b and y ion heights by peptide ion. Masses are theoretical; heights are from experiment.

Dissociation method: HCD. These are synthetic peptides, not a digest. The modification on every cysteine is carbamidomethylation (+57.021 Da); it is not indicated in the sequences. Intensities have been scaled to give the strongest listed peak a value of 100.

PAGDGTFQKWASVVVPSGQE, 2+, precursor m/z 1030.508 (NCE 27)
  148.060 ... 1 y1
  169.097 ... 1 b2
  276.119 ... 2 y2
  333.140 ... 2 y3
  341.146 ... 4 b4
  420.173 ... 1 y4
  499.215 ... 4 b6
  517.225 ... 100 y5
  616.294 ... 17 y6
  707.870 ... 2 y13²⁺
  715.362 ... 3 y7
  722.865 ... 5 b14²⁺
  772.399 ... 4 b15²⁺
  774.342 ... 3 b8
  814.430 ... 1 y8
  820.925 ... 2 b16²⁺
  901.463 ... 3 y9
  902.437 ... 4 b9
  956.981 ... 4 b19²⁺
  1088.516 ... 2 b10
  1159.553 ... 5 b11
  1246.585 ... 2 b12
  1345.654 ... 6 b13
  1414.733 ... 1 y13
  1444.722 ... 8 b14
  1543.790 ... 31 b15

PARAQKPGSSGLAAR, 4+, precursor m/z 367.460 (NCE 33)
  159.100 ... 3 y3²⁺
  163.103 ... 1 b3²⁺
  169.097 ... 2 b2
  175.119 ... 29 y1
  215.642 ... 1 y4²⁺
  246.156 ... 31 y2
  262.651 ... 2 b5²⁺
  317.193 ... 100 y3
  325.198 ... 4 b3
  326.698 ... 4 b6²⁺
  331.185 ... 1 y7²⁺
  375.224 ... 1 b7²⁺
  396.235 ... 3 b4
  403.735 ... 3 b8²⁺
  408.222 ... 2 y9²⁺
  430.277 ... 13 y4
  447.251 ... 2 b9²⁺
  457.260 ... 7 y14³⁺
  472.270 ... 2 y10²⁺
  487.299 ... 17 y5
  490.767 ... 1 b10²⁺
  519.278 ... 13 b11²⁺
  524.294 ... 14 b5
  574.331 ... 6 y6
  575.820 ... 2 b12²⁺
  652.389 ... 7 b6
  661.363 ... 2 y7
  718.384 ... 3 y8
  815.437 ... 1 y9

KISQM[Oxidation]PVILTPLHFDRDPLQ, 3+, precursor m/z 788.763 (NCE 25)
  147.076 ... 100 y1
  242.186 ... 8 b2
  260.160 ... 10 y2
  357.213 ... 14 y3
  400.720 ... 7 b7²⁺
  457.262 ... 6 b8²⁺
  514.251 ... 33 y8²⁺
  564.328 ... 15 b10²⁺
  604.312 ... 5 b5
  619.320 ... 41 y10²⁺
  669.844 ... 7 y11²⁺
  701.365 ... 13 b6
  726.386 ... 6 y12²⁺
  737.926 ... 20 b13²⁺
  743.368 ... 8 y6
  800.433 ... 7 b7
  880.988 ... 17 y15²⁺
  890.437 ... 23 y7
  913.518 ... 9 b8
  954.506 ... 7 y16²⁺
  1004.538 ... 17 b17²⁺
  1027.496 ... 13 y8
  1062.051 ... 19 y18²⁺
  1118.593 ... 10 y19²⁺
  1127.649 ... 16 b10
  1237.632 ... 16 y10

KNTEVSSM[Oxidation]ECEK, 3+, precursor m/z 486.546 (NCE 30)
  147.113 ... 14 y1
  243.145 ... 8 b2
  276.155 ... 9 y2
  330.172 ... 10 b6²⁺
  344.193 ... 7 b3
  356.636 ... 16 y5²⁺
  400.152 ... 25 y6²⁺
  436.186 ... 28 y3
  473.235 ... 100 b4
  565.229 ... 60 y4
  572.304 ... 57 b5
  659.336 ... 20 b6
  712.264 ... 45 y5
  746.368 ... 8 b7
  799.296 ... 48 y6
  886.328 ... 36 y7

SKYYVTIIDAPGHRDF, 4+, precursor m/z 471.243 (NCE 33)
  166.086 ... 100 y1
  216.134 ... 9 b2
  267.133 ... 4 y7³⁺
  287.640 ... 3 y4²⁺
  364.677 ... 80 y6²⁺
  379.198 ... 6 b3
  400.196 ... 23 y7²⁺
  437.214 ... 5 y3
  457.709 ... 13 y8²⁺
  514.251 ... 31 y9²⁺
  542.261 ... 18 b4
  570.793 ... 7 y10²⁺
  574.273 ... 6 y4
  621.317 ... 8 y11²⁺
  631.295 ... 17 y5
  641.329 ... 12 b5
  728.347 ... 64 y6
  742.377 ... 8 b6
  799.385 ... 22 y7
  914.411 ... 24 y8
  1027.496 ... 9 y9

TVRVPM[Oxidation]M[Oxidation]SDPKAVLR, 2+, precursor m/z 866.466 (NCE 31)
  175.119 ... 24 y1
  201.123 ... 5 b2
  288.203 ... 3 y2
  357.224 ... 12 b3
  456.293 ... 6 b4
  683.456 ... 100 y6
  798.483 ... 2 y7

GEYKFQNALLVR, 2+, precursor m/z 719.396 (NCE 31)
  175.119 ... 18 y1
  187.071 ... 10 b2
  274.187 ... 9 y2
  350.135 ... 8 b3
  387.271 ... 12 y3
  469.722 ... 1 b8²⁺
  478.230 ... 5 b4
  480.785 ... 1 y8²⁺
  500.355 ... 10 y4
  544.832 ... 40 y9²⁺
  571.393 ... 12 y5
  625.298 ... 16 b5
  626.364 ... 48 y10²⁺
  685.436 ... 28 y6
  690.885 ... 2 y11²⁺
  753.357 ... 4 b6
  813.494 ... 51 y7
  867.400 ... 1 b7
  938.437 ... 2 b8
  960.562 ... 100 y8
  1051.521 ... 1 b9
  1088.657 ... 14 y9
  1164.605 ... 2 b10
  1251.721 ... 3 y10
  1263.673 ... 2 b11

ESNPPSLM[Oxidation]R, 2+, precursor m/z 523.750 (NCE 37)
  175.119 ... 10 y1
  217.082 ... 6 b2
  310.165 ... 32 y5²⁺
  322.154 ... 6 y2
  331.125 ... 4 b3
  358.692 ... 75 y6²⁺
  415.713 ... 1 y7²⁺
  435.238 ... 6 y3
  459.229 ... 2 y8²⁺
  522.270 ... 19 y4
  619.323 ... 100 y5
  716.376 ... 61 y6
  830.419 ... 4 y7
  917.451 ... 1 y8